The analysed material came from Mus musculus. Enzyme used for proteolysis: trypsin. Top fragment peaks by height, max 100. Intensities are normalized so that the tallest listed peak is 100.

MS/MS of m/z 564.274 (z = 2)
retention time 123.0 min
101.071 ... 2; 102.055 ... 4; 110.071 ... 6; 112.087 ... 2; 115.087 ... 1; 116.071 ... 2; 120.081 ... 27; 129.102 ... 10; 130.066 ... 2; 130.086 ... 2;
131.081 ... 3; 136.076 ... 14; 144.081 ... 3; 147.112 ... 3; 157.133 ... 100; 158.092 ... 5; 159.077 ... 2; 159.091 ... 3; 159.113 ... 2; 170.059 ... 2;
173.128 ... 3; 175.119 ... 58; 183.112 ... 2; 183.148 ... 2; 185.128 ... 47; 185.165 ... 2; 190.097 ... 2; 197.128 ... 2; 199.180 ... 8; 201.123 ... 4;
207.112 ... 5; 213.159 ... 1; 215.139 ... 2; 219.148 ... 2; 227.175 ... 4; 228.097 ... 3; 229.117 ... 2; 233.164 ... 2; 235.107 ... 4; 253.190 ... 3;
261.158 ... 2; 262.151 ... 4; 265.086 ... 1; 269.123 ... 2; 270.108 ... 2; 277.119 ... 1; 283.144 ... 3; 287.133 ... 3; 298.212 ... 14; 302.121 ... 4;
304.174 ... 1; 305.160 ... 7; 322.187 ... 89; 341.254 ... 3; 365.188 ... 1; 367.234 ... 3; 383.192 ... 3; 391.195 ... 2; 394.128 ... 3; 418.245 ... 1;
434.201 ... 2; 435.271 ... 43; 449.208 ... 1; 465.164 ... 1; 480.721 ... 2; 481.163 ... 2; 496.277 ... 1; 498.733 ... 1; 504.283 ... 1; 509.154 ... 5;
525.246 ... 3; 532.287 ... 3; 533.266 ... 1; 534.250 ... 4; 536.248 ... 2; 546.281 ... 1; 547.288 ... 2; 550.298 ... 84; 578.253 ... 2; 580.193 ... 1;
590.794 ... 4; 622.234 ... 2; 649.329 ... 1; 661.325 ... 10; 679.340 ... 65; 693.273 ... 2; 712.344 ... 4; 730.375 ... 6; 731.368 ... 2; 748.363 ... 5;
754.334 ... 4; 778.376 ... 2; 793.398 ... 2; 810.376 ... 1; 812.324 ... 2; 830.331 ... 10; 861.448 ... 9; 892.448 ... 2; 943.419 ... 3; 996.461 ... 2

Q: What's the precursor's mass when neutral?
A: (m/z − 1.00728) × 2 = 1126.533 Da.

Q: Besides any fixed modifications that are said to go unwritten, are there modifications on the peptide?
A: Yes. To be listed: trioxidation on C4.

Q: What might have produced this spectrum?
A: ALLC(+47.98)EDLFR, high

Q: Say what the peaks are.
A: 102.06 = E immonium, 112.09 = R-NH3 immonium, 120.08 = F immonium, 157.13 = a2, 158.09 = y1-NH3, 175.12 = y1, 185.13 = b2, 199.18 = LL-CO internal, 201.12 = DL-CO internal, 227.18 = LL internal, 229.12 = DL internal, 233.16 = LF-CO internal, 261.16 = LF internal, 265.09 = LC(+47.98) internal, 298.21 = b3, 304.17 = y2-H2O, 305.16 = y2-NH3, 322.19 = y2, 394.13 = LC(+47.98)E internal, 418.25 = y3-NH3, 435.27 = y3, 449.21 = b4, 509.15 = LC(+47.98)ED internal, 532.29 = y4-H2O, 533.27 = y4-NH3, 550.30 = y4, 578.25 = b5, 661.33 = y5-H2O, 679.34 = y5, 693.27 = b6, 812.32 = y6-H2O, 830.33 = y6, 943.42 = y7

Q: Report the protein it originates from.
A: Fatty-acid amide hydrolase 1 (Faah, O08914), residues 296 to 304.

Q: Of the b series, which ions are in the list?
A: b2, b3, b4, b5 and b6.

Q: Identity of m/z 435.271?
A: What appears at m/z 435.271 is y3, namely the last 3 residues (LFR), charge 1+.

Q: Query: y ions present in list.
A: y1, y2, y3, y4, y5, y6 and y7.